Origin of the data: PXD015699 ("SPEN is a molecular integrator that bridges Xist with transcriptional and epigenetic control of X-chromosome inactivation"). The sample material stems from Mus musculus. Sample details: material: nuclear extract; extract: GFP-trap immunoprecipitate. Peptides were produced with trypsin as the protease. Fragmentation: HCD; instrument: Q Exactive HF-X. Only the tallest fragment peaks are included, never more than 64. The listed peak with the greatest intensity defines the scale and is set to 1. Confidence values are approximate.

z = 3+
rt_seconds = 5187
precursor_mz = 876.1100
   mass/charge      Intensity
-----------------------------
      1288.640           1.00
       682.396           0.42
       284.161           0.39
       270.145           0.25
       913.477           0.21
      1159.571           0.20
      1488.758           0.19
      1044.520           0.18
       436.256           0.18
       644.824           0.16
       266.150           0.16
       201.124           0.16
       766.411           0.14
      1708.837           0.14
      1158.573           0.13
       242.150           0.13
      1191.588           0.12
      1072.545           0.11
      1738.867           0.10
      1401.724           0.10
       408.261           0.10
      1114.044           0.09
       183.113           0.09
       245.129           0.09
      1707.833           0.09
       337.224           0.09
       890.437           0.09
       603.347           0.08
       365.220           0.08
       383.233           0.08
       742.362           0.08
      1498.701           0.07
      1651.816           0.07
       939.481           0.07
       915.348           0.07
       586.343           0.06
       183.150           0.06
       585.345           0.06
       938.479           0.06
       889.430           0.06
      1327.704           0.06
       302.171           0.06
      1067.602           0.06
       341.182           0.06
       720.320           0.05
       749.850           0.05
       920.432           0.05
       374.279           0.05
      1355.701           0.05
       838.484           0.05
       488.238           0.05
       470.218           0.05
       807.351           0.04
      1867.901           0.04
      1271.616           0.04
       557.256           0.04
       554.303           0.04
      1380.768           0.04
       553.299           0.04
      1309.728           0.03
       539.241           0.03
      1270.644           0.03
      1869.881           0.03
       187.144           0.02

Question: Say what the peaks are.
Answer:
- 374.28: y3
- 603.35: y5
- 766.41: y6
- 913.48: y7
- 1044.52: y8
- 1191.59: y9
- 1288.64: y10
- 644.82: y10(2+)
- 1401.72: y11
- 1488.76: y12
- 1651.82: y13
- 1738.87: y14
- 1867.90: y15
- 201.12: b2
- 302.17: b3
- 1271.62: y10-NH3
- 183.11: b2-H2O
- 284.16: b3-H2O
- 383.23: b4-H2O
- 245.13: PF internal

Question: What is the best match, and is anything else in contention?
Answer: LSTVSGTLESYSLPFMFYNDVKK
Confidence: very strong, 99%

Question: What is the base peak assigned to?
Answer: The ion at m/z 1288.640 is y10, corresponding to the last 10 residues (PFMFYNDVKK), charge 1+.

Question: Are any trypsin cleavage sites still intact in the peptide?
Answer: 1 found, after K22.

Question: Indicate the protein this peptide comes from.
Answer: Structural maintenance of chromosomes flexible hinge domain-containing protein 1 (Smchd1, Q6P5D8), residues 1598 to 1620.